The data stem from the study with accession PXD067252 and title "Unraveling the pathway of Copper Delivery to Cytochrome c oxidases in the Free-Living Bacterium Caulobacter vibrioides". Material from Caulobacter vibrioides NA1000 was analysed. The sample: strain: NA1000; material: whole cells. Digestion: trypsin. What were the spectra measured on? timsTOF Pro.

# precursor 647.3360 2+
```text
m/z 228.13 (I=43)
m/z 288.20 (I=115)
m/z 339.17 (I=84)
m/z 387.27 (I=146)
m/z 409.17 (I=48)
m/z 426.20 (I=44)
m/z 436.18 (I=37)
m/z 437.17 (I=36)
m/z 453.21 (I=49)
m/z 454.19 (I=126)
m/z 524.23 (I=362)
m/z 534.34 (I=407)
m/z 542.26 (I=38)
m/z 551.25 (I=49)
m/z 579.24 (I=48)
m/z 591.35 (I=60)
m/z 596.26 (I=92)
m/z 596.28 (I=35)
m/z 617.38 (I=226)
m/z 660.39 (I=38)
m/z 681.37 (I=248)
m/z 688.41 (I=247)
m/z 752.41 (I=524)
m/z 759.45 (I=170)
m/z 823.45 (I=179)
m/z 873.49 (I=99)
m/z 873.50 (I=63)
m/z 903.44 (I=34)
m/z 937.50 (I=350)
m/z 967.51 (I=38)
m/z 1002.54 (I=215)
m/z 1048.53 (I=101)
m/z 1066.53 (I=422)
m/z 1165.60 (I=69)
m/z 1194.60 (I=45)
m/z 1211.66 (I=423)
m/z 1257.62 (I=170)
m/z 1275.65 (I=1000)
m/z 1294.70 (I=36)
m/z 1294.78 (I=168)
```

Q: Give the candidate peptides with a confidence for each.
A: QVENAAM[Oxidation]FVLR [very high, 99%]

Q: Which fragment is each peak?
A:
b2+: 228.13
y2+: 288.20
b3-H2O+: 339.17
y3+: 387.27
b4-H2O+: 453.21
b4-NH3+: 454.19
y4+: 534.34
b5+: 542.26
b6-NH3+: 596.26
y5-CH4SO+: 617.38
y5+: 681.37
y6-CH4SO+: 688.41
y6+: 752.41
y7-CH4SO+: 759.45
y7+: 823.45
y8-CH4SO+: 873.50
y8+: 937.50
y9-CH4SO+: 1002.54
y9-H2O+: 1048.53
y9+: 1066.53
y10+: 1165.60

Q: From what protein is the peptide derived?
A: Ribosome hibernation promoting factor (hpf, A0A0H3CE34), residues 105 to 115.

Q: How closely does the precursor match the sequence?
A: +2.1 ppm, based on a calculated m/z of 647.3346.